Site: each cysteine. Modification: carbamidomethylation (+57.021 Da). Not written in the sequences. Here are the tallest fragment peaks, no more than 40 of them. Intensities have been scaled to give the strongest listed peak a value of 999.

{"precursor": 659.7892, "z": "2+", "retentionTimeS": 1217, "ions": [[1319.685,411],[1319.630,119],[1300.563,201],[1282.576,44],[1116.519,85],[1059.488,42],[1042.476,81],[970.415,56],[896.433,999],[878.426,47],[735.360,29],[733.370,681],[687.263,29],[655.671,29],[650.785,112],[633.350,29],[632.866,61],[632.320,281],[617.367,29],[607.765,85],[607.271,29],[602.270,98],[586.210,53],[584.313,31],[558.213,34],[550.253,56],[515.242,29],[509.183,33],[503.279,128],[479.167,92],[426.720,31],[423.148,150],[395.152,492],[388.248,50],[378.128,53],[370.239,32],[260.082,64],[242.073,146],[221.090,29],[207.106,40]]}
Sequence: DSGYYTEDQIK [99%]
Calculated mass: 1317.5725 Da; Precursor mass error: -6.5 ppm; Intensity explained: 73%; Bonds covered: 8 of 10; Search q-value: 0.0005; Observed mass: 1317.564 Da; Peptide ends: one end was not made by the enzyme; Order not shown by the fragments: Q9-K11
Identified fragments: 221.09 int. GY | 242.07 b3-18 | 260.08 b3 | 370.24 y3-18 | 388.25 y3 | 395.15 a4 | 423.15 b4 | 503.28 y4 | 509.18 int. YTED | 550.25 y9-17^2+ | 558.21 a5 | 586.21 b5 | 602.27 y10^2+ | 632.32 y5 | 650.79 p-18^2+ | 687.26 b6 | 733.37 y6 | 878.43 y7-18 | 896.43 y7 | 1042.48 y8-17 | 1059.49 y8 | 1116.52 y9

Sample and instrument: Protease used: trypsin.